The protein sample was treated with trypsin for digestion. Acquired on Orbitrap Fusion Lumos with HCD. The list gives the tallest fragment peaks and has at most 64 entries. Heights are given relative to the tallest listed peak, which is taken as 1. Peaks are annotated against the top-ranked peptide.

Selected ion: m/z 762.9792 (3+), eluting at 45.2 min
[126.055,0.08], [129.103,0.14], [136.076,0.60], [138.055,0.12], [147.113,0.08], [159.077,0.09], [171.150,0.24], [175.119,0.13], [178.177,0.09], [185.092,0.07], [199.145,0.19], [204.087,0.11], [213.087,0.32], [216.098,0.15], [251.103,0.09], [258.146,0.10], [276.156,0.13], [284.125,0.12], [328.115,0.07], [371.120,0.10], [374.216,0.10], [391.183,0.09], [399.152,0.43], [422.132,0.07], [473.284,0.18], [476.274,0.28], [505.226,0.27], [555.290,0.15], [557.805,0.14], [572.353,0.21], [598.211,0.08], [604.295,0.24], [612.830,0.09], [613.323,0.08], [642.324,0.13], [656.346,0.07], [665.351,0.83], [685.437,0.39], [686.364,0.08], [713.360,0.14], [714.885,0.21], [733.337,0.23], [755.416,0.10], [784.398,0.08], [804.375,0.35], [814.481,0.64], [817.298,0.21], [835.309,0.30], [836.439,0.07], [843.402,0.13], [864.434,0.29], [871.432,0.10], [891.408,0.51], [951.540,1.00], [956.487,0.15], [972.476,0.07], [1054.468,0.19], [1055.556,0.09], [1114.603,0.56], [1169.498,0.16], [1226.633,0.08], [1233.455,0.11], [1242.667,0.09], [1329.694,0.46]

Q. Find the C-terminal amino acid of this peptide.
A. That is lysine (K).

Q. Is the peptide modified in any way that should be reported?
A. No, there is none to report.

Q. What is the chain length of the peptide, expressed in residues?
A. A total of 22 residues.

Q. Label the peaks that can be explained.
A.
147.113,y1 +K
276.156,y2 +E
391.183,y3 +D
505.226,y4 +N
604.295,y5 +V
733.337,y6 +E
804.375,y7 +A
891.408,y8 +S
1054.468,y9 +Y
1169.498,y10 +D
835.309,b9
1233.455,b13
129.103,y1-H2O
258.146,y2-H2O
371.120,b4-NH3
817.298,b9-H2O
216.098,a2
284.125,internal PDA
328.115,internal DPD
399.152,internal DPDA
136.076,immonium Y

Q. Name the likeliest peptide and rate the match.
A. QDGSSSASDPDADYSAEVNDEK
Estimated confidence: secure

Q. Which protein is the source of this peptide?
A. Ankyrin-2 (Ank2, Q8C8R3, Mus musculus), residues 2576 to 2597.